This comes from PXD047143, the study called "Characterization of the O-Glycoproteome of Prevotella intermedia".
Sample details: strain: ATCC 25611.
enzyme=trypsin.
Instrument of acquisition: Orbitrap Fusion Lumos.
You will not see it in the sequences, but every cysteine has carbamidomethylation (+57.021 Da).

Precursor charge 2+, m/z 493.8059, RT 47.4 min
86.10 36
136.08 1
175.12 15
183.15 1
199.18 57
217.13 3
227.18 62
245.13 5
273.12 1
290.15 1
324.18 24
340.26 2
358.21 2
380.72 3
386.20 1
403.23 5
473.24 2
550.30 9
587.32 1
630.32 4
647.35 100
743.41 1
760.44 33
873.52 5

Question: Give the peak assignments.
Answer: 175.12 y1 +R | 647.35 y5 | 324.18 y5²⁺ | 760.44 y6 +I | 380.72 y6²⁺ | 873.52 y7 +L | 227.18 b2 +LL | 340.26 b3 +I | 630.32 y5-NH3 | 743.41 y6-NH3 | 199.18 a2 | 473.24 internal FVEP | 86.10 L/I immonium

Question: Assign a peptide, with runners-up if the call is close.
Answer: LLIFVEPR, 0.98

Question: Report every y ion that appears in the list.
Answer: y1, y5, y6 and y7.

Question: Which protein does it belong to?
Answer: BREX system Lon protease-like protein BrxL (brxL, A0A3R8G4I7), residues 211 to 218.